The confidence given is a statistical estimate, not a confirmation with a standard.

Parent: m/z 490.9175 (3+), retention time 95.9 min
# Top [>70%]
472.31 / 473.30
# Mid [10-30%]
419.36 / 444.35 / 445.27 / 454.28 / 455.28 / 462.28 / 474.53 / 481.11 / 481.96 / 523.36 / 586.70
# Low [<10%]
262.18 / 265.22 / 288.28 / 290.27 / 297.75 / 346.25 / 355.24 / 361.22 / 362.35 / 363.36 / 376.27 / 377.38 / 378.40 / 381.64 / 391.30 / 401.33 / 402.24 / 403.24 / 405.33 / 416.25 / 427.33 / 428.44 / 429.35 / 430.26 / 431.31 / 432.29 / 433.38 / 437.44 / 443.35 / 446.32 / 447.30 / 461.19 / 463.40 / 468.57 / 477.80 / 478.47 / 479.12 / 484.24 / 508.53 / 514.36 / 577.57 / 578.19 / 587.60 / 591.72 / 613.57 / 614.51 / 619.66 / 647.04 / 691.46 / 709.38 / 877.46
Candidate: [Formyl]-IAHVELADAGQYR (prob. 30%) / anything else (prob. 70%)
Assigned peaks: b8-H2O++ = 430.26 | y4 = 523.36 | b5 = 578.19 | b6 = 691.46 | y6 = 709.38 | b8 = 877.46

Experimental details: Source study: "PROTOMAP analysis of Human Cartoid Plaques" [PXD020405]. Source organism: Homo sapiens. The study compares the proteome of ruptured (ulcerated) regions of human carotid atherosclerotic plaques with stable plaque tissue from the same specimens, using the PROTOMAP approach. Experimental condition: material: carotid atherosclerotic plaque tissue; clinical group: carotid atherosclerosis; method: SDS-PAGE in-gel tryptic digest, label-free LC-MS/MS; fraction: gel band 1. Digested with trypsin. Fragmentation technique: CID. Fragment m/z values are accurate only to about 0.5.